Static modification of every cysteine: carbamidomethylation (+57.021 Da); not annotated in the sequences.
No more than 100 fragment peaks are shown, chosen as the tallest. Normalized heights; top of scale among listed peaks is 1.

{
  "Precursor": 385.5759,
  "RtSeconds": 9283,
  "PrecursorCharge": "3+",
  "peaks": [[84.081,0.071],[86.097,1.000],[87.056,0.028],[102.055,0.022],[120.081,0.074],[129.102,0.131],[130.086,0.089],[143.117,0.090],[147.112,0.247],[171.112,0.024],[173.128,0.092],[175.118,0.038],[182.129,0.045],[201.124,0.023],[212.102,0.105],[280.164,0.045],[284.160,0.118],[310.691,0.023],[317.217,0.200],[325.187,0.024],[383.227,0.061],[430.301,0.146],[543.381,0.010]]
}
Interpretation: LSTVPNIIGIK
Estimated probability: 99%
Mods: none
Elemental formula: C53H95N13O15
Monoisotopic mass: 1153.7071 Da
Matched intensity: 91%
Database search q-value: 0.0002
Observed mass: 1153.706 Da
Stretches of unproven order: L1-S2, T3-N6, G9-I10
Assigned peaks:
mz,ion
84.081,imm(K-NH3)
86.097,imm(L/I)
87.056,imm(N)
129.102,y1-H2O
130.086,y1-NH3
143.117,int IG-CO
147.112,y1
171.112,int IG
173.128,a2
201.124,b2
212.102,int PN
284.160,b3-H2O
317.217,y3
325.187,int PNI
383.227,b4-H2O
430.301,y4
543.381,y5

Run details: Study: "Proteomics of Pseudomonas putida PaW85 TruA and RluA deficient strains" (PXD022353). Organism(s): Pseudomonas putida KT2440. Protease for the digest: trypsin. Acquisition was done on LTQ Orbitrap XL.